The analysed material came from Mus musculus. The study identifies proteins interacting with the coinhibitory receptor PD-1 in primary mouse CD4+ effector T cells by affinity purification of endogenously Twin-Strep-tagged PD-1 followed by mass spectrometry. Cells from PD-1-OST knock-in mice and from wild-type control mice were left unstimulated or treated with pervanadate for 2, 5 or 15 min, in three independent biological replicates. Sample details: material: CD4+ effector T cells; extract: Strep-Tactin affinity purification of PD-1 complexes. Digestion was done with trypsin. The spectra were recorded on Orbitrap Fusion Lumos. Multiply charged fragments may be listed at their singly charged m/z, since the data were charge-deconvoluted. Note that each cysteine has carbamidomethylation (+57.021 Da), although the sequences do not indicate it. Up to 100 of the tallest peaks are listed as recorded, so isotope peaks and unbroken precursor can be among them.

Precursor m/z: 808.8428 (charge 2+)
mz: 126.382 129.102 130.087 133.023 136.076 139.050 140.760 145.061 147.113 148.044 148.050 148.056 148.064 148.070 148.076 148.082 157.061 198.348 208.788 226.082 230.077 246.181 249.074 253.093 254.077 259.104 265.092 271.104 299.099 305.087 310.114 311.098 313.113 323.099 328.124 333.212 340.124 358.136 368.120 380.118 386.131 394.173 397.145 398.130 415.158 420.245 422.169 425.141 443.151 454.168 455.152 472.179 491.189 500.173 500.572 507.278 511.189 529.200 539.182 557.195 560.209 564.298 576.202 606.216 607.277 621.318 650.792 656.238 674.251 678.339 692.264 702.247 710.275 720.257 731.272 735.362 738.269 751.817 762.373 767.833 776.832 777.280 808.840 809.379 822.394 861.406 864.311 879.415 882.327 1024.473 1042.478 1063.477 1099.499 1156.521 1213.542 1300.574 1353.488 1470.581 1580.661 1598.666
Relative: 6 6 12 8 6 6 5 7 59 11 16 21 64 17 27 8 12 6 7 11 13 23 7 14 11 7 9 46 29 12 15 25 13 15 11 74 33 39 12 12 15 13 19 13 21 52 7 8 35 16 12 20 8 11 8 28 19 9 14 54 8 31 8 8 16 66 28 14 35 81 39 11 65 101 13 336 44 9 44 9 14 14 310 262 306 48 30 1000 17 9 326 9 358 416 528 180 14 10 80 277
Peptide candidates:
1) GGS[Formyl]SSGGGYGSGGGGSSSVK [likely]
2) GGSS[Formyl]SGGGYGSGGGGSSSVK [unlikely]
Positional isomers that this scan does not fully resolve.
Protein: Keratin, type II cytoskeletal 2 epidermal (KRT2, P35908)
Residues: 604-623
Organism: Homo sapiens
Neutral mass: 1615.671 Da
Annotation for the leading candidate:
ion	m/z
y1+	147.113
y2+	246.181
y3+	333.212
y4+	420.245
y5+	507.278
y6+	564.298
y7+	621.318
y8+	678.339
y9+	735.362
y10+	822.394
y11+	879.415
y12+	1042.478
y13+	1099.499
y14+	1156.521
y15+	1213.542
y15++	607.277
y16+	1300.574
y16++	650.792
y18++	751.817
b3+	230.077
b9+	738.269
b11+	882.327
b19+	1470.581
y1-H2O+	129.102
y1-NH3+	130.087
y11-H2O+	861.406
y12-H2O+	1024.473
b4-H2O+	299.099
b5-H2O+	386.131
b6-H2O+	443.151
b7-H2O+	500.173
b8-H2O+	557.195
b9-H2O+	720.257
b10-H2O+	777.280
b11-H2O+	864.311
b18-H2O+	1353.488
a9+	710.275
precursor++	808.840
internal SG	145.061
internal SGGG	259.104
Imm-Y	136.076